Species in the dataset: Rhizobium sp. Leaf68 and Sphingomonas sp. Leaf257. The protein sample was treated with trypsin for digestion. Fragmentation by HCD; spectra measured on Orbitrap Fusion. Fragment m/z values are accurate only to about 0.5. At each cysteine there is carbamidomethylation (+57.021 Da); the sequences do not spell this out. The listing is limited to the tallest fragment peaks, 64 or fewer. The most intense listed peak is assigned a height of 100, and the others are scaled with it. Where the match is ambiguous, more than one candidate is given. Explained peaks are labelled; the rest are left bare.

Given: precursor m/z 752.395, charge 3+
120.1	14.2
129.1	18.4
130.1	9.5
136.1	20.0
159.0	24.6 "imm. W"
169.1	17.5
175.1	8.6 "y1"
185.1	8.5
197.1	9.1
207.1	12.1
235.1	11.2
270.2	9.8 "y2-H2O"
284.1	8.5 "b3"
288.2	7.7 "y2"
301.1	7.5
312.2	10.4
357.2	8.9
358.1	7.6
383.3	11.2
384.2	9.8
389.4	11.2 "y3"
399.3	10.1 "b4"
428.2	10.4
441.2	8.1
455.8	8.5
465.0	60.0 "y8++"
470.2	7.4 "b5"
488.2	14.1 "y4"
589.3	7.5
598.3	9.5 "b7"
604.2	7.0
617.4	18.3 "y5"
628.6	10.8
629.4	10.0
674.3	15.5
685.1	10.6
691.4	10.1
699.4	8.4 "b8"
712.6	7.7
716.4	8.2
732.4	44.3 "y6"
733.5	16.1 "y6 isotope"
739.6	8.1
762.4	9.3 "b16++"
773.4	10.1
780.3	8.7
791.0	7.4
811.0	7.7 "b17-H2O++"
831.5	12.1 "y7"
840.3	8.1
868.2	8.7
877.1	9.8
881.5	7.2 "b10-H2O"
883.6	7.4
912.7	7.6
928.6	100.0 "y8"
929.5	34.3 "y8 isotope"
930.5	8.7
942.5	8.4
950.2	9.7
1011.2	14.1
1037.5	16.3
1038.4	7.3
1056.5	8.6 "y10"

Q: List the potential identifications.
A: IGIDAAGTVTWNGAPVDEVTLR (confidence 99%)

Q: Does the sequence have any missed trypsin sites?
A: Missed cleavages: none.